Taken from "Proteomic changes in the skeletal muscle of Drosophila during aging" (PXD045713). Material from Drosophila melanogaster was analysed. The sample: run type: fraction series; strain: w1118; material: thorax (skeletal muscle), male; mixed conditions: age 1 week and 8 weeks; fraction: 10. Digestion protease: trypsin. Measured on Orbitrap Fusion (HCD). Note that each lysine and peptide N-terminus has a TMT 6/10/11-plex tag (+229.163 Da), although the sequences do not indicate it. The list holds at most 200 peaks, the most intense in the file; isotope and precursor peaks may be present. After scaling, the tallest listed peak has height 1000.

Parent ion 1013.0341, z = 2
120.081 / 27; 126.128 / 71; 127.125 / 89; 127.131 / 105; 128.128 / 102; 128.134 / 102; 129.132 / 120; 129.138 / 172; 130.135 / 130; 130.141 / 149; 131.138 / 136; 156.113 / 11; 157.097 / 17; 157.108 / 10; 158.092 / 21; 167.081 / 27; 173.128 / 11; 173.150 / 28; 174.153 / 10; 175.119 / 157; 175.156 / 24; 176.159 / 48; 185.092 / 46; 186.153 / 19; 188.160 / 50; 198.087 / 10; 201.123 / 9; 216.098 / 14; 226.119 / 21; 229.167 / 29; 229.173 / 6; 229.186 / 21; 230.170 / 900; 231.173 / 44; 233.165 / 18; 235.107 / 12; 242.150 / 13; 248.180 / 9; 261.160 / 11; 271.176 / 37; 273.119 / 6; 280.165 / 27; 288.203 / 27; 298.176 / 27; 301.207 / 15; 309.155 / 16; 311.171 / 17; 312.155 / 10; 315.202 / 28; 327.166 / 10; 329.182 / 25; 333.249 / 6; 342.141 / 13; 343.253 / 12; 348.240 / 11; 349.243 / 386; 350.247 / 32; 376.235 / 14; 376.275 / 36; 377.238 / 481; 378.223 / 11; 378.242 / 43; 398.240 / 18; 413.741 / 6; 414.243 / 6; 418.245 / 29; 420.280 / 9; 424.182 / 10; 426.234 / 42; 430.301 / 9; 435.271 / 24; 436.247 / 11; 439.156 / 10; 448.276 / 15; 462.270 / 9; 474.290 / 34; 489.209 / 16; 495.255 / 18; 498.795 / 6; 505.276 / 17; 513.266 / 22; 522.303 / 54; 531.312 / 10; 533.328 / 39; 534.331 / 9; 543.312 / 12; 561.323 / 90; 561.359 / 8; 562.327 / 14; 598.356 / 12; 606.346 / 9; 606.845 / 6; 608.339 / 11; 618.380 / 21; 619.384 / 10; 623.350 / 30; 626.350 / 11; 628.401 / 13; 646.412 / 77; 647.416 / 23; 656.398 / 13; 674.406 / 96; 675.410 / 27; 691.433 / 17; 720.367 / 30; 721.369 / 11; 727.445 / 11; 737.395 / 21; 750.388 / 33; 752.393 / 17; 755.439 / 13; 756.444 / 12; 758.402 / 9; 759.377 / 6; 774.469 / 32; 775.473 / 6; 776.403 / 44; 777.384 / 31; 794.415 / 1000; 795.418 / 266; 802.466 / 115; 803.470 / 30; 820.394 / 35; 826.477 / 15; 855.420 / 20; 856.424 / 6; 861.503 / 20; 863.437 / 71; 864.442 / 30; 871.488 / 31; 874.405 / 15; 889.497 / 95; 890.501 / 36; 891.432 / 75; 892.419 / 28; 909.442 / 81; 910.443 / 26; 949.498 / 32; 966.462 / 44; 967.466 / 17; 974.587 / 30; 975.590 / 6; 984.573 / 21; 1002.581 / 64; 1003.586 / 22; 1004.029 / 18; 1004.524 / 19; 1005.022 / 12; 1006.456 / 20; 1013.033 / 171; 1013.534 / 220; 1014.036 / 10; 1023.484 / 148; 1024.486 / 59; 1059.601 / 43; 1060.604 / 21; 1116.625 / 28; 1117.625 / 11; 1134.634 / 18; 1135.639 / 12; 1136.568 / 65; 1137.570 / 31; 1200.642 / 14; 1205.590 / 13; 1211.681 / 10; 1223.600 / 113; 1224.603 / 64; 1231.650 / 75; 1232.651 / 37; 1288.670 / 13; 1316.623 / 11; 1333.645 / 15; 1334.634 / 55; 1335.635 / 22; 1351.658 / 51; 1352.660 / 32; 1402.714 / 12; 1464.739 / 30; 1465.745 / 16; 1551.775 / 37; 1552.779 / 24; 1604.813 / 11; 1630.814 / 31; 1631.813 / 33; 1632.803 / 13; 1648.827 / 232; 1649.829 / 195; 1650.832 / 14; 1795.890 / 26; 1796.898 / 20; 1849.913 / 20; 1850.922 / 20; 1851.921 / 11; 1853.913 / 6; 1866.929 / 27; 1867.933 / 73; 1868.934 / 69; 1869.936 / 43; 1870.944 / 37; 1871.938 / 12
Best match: FPSLQSLGGDGNTSFLR - 99%
Modifications: only the fixed ones; Chemical formula: C87[13C]4H142N23[15N]O28; Theoretical neutral mass: 2024.0530 Da; Matched intensity: 85%; Bonds covered: 16 of 16; Protein match: Ankyrin 2, isoform AB (Ank2, A0A9F2H0Y4)
Explained peaks: 120.081 is immonium F | 126.128 is tag reporter | 127.125 is tag reporter | 127.131 is tag reporter | 128.128 is tag reporter | 128.134 is tag reporter | 129.132 is tag reporter | 129.138 is tag reporter | 130.135 is tag reporter | 130.141 is tag reporter | 131.138 is tag reporter | 157.097 is int PS-CO | 157.108 is y1-H2O | 158.092 is y1-NH3 | 167.081 is int PS-H2O | 173.128 is int SL-CO | 175.119 is y1 | 185.092 is int PS | 198.087 is int QS-H2O | 201.123 is int SL | 216.098 is int QS | 230.170 is tag ion | 231.173 is tag ion isotope | 233.165 is int FL-CO | 235.107 is int SF | 242.150 is int LQ | 261.160 is int FL | 271.176 is y2-NH3 | 273.119 is int GNT | 280.165 is int PSL-H2O | 288.203 is y2 | 298.176 is int PSL | 311.171 is int SLQ-H2O | 329.182 is int SLQ | 349.243 is a1 | 350.247 is a1 isotope | 377.238 is b1 | 378.242 is b1 isotope | 418.245 is y3-NH3 | 426.234 is int PSLQ | 435.271 is y3 | 474.290 is b2 | 505.276 is y4-NH3 | 513.266 is int PSLQS | 522.303 is y4 | 533.328 is a3 | 534.331 is a3 isotope | 543.312 is b3-H2O | 561.323 is b3 | 562.327 is b3 isotope | 623.350 is y5 | 626.350 is int PSLQSL | 646.412 is a4 | 647.416 is a4 isotope | 656.398 is b4-H2O | 674.406 is b4 | 675.410 is b4 isotope | 720.367 is y6-NH3 | 721.369 is y6-NH3 isotope | 737.395 is y6 | 774.469 is a5 | 775.473 is a5 isotope | 777.384 is y7-NH3 | 794.415 is y7 | 795.418 is y7 isotope | 802.466 is b5 | 803.470 is b5 isotope | 861.503 is a6 | 871.488 is b6-H2O | 889.497 is b6 | 890.501 is b6 isotope | 891.432 is y8-H2O | 892.419 is y8-NH3 | 909.442 is y8 | 910.443 is y8 isotope | 966.462 is y9 | 967.466 is y9 isotope | 974.587 is a7 | 975.590 is a7 isotope | 984.573 is b7-H2O | 1002.581 is b7 | 1003.586 is b7 isotope | 1004.029 is precursor-H2O 2+ | 1004.524 is precursor-H2O 2+ isotope | 1005.022 is precursor-H2O 2+ 2nd isotope | 1006.456 is y10-NH3 | 1013.033 is precursor 2+ | 1013.534 is precursor 2+ isotope | 1014.036 is precursor 2+ 2nd isotope | 1023.484 is y10 | 1024.486 is y10 isotope | 1059.601 is b8 | 1060.604 is b8 isotope | 1116.625 is b9 | 1117.625 is b9 isotope | 1136.568 is y11 | 1137.570 is y11 isotope | 1205.590 is y12-H2O | 1223.600 is y12 | 1224.603 is y12 isotope | 1231.650 is b10 | 1232.651 is b10 isotope | 1288.670 is b11 | 1333.645 is y13-H2O | 1334.634 is y13-NH3 | 1335.635 is y13-NH3 isotope | 1351.658 is y13 | 1352.660 is y13 isotope | 1402.714 is b12 | 1464.739 is y14 | 1465.745 is y14 isotope | 1551.775 is y15 | 1552.779 is y15 isotope | 1630.814 is y16-H2O | 1631.813 is y16-H2O isotope | 1632.803 is y16-H2O 2nd isotope | 1648.827 is y16 | 1649.829 is y16 isotope | 1650.832 is y16 2nd isotope